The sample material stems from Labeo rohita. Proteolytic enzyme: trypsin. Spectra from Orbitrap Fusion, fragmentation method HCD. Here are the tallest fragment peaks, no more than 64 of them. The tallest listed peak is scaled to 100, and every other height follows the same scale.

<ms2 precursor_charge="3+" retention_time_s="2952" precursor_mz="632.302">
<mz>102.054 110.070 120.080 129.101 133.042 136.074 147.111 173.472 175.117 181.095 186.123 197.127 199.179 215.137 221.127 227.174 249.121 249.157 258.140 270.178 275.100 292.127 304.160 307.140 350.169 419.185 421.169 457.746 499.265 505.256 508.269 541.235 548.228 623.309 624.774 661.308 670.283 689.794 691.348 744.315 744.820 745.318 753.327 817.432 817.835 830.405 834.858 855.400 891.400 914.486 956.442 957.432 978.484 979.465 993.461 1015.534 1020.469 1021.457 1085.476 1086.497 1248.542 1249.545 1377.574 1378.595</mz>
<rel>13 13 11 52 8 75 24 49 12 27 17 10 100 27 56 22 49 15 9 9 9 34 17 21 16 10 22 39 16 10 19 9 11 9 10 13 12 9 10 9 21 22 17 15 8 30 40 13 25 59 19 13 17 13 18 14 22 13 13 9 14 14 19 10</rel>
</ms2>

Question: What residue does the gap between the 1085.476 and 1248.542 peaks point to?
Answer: They sit 163.066 apart, and that matches tyrosine (Y) (residue mass 163.063).

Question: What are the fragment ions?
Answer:
102.05	immonium E
129.10	y1-H2O
133.04	immonium C(cam)
136.07	immonium Y
147.11	y1
199.18	a2
227.17	b2
307.14	y2
421.17	YQE internal
541.24	y4
624.77	y10²⁺
670.28	y5
744.32	y12-H2O²⁺
744.82	y12-NH3²⁺
745.32	y12-NH3²⁺ 13C
753.33	y12²⁺
834.86	y13²⁺
855.40	y7
891.40	y14²⁺
956.44	y8
1085.48	y9
1248.54	y10
1249.55	y10 13C
1377.57	y11

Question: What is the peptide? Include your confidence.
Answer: LIYQEYETGKEAYC[Carbamidomethyl]K
Posterior probability: 0.99
Runners-up: none found

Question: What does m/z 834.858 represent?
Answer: The peak at m/z 834.858 comes from y13²⁺, that is, the last 13 residues (YQEYETGKEAYCK), charge 2+.